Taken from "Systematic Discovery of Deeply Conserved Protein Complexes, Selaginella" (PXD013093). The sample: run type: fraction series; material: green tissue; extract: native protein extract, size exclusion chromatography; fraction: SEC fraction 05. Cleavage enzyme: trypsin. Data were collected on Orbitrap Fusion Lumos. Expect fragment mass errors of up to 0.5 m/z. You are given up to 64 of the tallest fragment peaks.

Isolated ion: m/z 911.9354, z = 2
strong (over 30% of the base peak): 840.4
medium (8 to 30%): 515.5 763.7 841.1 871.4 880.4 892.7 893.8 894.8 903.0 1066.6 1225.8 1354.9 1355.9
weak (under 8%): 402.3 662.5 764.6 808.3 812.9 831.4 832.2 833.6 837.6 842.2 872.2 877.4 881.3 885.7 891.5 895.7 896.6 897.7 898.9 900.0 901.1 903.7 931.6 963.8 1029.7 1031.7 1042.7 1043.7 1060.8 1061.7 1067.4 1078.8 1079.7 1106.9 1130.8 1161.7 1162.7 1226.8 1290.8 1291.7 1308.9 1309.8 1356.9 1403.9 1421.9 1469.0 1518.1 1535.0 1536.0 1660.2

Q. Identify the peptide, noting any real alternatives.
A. GSPNIEM[Oxidation]DAETFLINR
Posterior probability: 0.99

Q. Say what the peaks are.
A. 840.4 (y14^2+), 1354.9 (y11), 1355.9 (y11 isotope), 763.7 (y6), 892.7 (y7), 515.5 (y4), 903.0 (precursor-18^2+), 1225.8 (y10), 1535.0 (b14), 764.6 (y6 isotope), 1078.8 (y9), 1226.8 (y10 isotope), 662.5 (y5), 402.3 (y3), 1161.7 (b11), 963.8 (y8), 1308.9 (b12), 1536.0 (b14 isotope), 1162.7 (b11 isotope), 1421.9 (b13), 1079.7 (y9 isotope), 1290.8 (b12-18), 1309.8 (b12 isotope), 1403.9 (b13-18), 931.6 (b9), 1043.7 (b10-17), 1042.7 (b10-18)

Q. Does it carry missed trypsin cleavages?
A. No site was missed.

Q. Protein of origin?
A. phosphoenolpyruvate carboxykinase (ATP) (SELMODRAFT_142633, D8R0I2), residues 201 to 216 (not unique: other genes encoding it, 1).